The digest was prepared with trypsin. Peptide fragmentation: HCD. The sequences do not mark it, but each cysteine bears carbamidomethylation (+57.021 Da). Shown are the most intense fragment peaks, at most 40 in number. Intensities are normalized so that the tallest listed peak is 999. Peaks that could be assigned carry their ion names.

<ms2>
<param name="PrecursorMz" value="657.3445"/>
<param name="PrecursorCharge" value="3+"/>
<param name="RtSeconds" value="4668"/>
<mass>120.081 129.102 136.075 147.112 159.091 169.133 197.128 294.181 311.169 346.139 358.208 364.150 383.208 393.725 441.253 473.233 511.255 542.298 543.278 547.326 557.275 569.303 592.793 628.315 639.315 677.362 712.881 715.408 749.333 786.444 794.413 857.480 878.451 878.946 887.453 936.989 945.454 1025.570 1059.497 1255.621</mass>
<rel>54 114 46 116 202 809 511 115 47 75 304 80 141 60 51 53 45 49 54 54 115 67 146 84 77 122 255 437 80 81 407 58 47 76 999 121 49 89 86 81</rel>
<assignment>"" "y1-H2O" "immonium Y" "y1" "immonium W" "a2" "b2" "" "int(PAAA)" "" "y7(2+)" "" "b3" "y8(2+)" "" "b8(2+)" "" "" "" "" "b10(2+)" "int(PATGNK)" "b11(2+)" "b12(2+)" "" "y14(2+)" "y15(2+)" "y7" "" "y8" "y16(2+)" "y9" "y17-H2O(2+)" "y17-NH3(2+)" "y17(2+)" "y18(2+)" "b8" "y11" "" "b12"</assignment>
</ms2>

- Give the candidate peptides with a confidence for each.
  PVWYAGRDPAAAPATGNKK (prob. 0.99)